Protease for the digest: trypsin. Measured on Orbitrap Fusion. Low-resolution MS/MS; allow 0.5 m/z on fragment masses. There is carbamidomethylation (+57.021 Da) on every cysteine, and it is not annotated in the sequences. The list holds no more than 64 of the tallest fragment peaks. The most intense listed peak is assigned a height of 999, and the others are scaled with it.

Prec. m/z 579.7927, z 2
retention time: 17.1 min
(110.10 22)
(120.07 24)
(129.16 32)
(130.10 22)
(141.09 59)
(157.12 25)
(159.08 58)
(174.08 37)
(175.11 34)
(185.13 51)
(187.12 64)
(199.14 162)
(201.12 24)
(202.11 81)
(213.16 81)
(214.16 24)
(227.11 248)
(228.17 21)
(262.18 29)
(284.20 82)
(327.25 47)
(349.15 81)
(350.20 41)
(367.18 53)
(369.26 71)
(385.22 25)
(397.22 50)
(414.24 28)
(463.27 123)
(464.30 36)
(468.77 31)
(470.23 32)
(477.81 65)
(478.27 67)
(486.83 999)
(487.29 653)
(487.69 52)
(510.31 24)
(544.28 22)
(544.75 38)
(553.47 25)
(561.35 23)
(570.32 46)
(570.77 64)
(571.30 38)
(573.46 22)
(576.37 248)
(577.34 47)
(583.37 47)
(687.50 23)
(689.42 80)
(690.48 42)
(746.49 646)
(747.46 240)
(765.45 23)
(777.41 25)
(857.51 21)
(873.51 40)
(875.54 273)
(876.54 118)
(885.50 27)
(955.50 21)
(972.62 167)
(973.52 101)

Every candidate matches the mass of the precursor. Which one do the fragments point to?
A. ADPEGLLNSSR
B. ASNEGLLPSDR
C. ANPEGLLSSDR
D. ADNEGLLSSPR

The answer is A, ADPEGLLNSSR. Matches (b and y ions) = 15 for A, 3 for B, 10 for C and 6 for D.

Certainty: 99%
Assignments: 157.12 -> y1-H2O; 159.08 -> a2; 187.12 -> b2; 262.18 -> y2; 284.20 -> b3; 349.15 -> y3; 385.22 -> a4; 463.27 -> y4; 464.30 -> y4+i; 470.23 -> b5; 486.83 -> y9(2+); 544.28 -> y10(2+); 576.37 -> y5; 577.34 -> y5+i; 583.37 -> b6; 689.42 -> y6; 690.48 -> y6+i; 746.49 -> y7; 747.46 -> y7+i; 857.51 -> y8-H2O; 875.54 -> y8; 876.54 -> y8+i; 955.50 -> y9-NH3; 972.62 -> y9; 973.52 -> y9+i